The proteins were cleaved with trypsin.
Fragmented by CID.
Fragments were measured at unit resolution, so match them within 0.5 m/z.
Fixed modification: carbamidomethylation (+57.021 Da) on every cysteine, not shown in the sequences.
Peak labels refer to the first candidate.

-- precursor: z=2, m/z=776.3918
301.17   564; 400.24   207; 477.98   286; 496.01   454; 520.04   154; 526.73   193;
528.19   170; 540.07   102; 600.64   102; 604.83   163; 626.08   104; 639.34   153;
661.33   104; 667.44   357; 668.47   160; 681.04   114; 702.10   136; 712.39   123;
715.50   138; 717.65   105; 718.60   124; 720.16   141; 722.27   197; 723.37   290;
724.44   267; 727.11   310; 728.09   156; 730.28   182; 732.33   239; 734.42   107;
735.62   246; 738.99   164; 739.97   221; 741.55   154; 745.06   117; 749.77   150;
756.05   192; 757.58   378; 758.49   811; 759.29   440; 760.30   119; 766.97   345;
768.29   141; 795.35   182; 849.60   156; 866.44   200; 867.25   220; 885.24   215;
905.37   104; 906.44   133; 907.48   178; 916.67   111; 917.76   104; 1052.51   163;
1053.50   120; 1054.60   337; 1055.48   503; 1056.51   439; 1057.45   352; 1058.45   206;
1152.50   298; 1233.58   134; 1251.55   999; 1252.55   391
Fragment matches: 301.17 y3, 400.24 y4, 667.44 y7, 668.47 y7 13C, 712.39 y16^2, 766.97 p-18^2, 795.35 y9, 866.44 y10, 867.25 b11-18, 885.24 b11, 1152.50 b14, 1233.58 b15-18, 1251.55 b15, 1252.55 b15 13C
Interpretation: GAGAADDQAGAPAVVPGK, probability 90%
Intensity explained: 29%
Bonds covered: 6 of 17
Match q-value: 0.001
Peptide ends: one end was not made by the enzyme